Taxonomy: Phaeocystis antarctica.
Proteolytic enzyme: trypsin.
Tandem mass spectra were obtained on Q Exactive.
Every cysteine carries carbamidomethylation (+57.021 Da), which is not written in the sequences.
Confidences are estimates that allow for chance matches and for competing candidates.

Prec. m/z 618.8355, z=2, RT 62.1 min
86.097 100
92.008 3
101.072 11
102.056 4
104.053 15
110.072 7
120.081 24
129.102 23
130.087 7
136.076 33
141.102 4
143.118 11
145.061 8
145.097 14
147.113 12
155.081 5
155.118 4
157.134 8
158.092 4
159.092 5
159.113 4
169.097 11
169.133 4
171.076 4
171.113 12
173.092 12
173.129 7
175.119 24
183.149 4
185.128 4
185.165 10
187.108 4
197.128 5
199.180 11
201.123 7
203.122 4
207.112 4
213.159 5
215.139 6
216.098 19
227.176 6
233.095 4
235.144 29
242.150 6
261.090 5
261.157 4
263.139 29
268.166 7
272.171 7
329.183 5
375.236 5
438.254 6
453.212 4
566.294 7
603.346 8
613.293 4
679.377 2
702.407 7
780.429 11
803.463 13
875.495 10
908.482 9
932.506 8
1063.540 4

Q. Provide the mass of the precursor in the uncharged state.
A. Taking the proton mass 1.00728 off the m/z and then multiplying by 2 gives 1235.656 Da.

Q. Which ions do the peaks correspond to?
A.
y1 +R	175.119
y3 +YD	453.212
y4 +L	566.294
y5 +I	679.377
y6 +T	780.429
y7 +Q	908.482
b2 +SG	145.061
b3 +A	216.098
b4 +I	329.183
y1-17	158.092
GAI internal	242.150
immonium L/I	86.097
immonium Q	101.072
immonium Y	136.076

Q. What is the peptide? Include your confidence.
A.
  SGAIQTILYDR, secure, 99%

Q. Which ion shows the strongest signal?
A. m/z: 86.097 | Ion: immonium L/I | Description: the immonium ion of leucine or isoleucine